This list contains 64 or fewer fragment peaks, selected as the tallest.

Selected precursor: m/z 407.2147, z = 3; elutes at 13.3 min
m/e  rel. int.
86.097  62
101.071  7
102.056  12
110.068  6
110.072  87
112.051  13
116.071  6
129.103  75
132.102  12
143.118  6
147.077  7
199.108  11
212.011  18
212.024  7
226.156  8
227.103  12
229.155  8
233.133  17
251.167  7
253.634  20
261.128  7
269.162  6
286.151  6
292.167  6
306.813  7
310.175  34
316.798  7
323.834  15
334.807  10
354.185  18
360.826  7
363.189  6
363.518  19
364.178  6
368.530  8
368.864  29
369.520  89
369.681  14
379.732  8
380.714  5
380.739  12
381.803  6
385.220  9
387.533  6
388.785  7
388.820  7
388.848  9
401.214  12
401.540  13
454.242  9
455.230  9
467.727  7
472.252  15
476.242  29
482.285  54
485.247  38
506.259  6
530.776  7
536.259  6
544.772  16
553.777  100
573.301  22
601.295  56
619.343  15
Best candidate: REVSEHGRHL
Estimated probability: 0.99
Elemental formula: C50H82N20O16; Error: +0.4 ppm; Intensity explained: 44%; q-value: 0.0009; Protein match: Ubiquitin carboxyl-terminal hydrolase 9X (USP9X, Q93008); Observed mass: 1218.622 Da
Annotated peaks:
  86.10 L/I immonium
  102.06 E immonium
  110.07 H immonium
  132.10 y1
  233.13 y4-17^2
  269.16 y2
  286.15 b2
  310.18 y5^2
  369.68 b6^2
  385.22 b3
  401.21 precursor-18^3
  401.54 precursor-17^3
  454.24 b4-18
  455.23 b4-17
  467.73 b8-17^2
  472.25 b4
  476.24 b8^2
  482.29 y4
  536.26 b9-17^2
  544.77 b9^2
  573.30 a5
  601.30 b5
  619.34 y5

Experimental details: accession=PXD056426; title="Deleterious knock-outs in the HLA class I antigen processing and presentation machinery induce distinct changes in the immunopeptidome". Species: Homo sapiens. Conditions of this sample: strain: HAP1; material: cultured cells; extract: HLA class I immunopeptides (W6/32 immunoprecipitation). No protease was used to prepare these peptides. Fragmentation: HCD; instrument: Q Exactive HF.